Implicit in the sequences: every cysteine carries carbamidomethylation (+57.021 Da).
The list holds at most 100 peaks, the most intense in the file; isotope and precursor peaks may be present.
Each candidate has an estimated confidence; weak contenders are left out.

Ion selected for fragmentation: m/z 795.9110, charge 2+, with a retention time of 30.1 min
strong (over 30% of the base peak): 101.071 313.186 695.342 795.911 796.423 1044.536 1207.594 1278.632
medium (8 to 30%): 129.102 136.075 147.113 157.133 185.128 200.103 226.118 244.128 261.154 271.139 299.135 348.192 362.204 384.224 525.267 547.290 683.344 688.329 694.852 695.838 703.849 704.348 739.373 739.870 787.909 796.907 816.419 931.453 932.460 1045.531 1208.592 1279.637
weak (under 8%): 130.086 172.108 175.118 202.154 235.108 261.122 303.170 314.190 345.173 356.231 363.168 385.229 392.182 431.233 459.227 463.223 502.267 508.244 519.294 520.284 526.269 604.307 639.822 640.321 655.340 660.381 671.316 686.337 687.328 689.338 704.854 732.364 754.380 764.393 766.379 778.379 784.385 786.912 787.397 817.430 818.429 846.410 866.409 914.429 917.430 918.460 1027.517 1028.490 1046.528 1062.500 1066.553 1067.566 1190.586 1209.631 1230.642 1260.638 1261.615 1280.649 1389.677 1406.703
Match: LAQAYLDKYYTNK
Confidence: very strong
Formula: C74H111N17O22
Explained intensity: 75%
Backbone bonds with an ion: 12 of 12
Observed mass: 1589.807 Da
Explained peaks:
b3: 313.19
y9: 1207.59
y11-NH3++: 695.34
p++: 795.91
y8: 1044.54
y10: 1278.63
imm(Q): 101.07
y1-H2O: 129.10
y7: 931.45
y2: 261.15
int AQ: 200.10
b2: 185.13
b4: 384.22
y8 M+1: 1045.53
y9 M+1: 1208.59
y3: 362.20
a2: 157.13
y10 M+1: 1279.64
y12++: 739.37
y6: 816.42
y11-NH3++ M+1: 695.84
y5: 688.33
y2-NH3: 244.13
y4: 525.27
y1: 147.11
int AQA: 271.14
imm(Y): 136.08
y12++ M+1: 739.87
y11++ M+1: 704.35
y7 M+1: 932.46
y11-H2O++: 694.85
b5: 547.29
int AYL: 348.19
y11++: 703.85
y8-NH3: 1027.52
b9: 1066.55
int QAY: 363.17
y10 M+2: 1280.65
y10++: 639.82
y1-NH3: 130.09
p-NH3++: 787.40
y11: 1406.70
b3 M+1: 314.19
a5: 519.29
y10++ M+1: 640.32
b4 M+1: 385.23
int AY: 235.11
b6: 660.38
y5 M+1: 689.34
y7-NH3: 914.43
int AQ-CO: 172.11
y11-NH3: 1389.68
y4 M+1: 526.27
y9-NH3: 1190.59
y9++: 604.31
y10-NH3: 1261.62
int YLD: 392.18
y5-NH3: 671.32
y4-NH3: 508.24
y3-NH3: 345.17
y8 M+2: 1046.53
p-H2O++: 786.91
y10-H2O: 1260.64
y11++ M+2: 704.85
a4: 356.23

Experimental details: Sample conditions: run type: standard. Fragmentation mode: HCD. Material: synthetic peptides.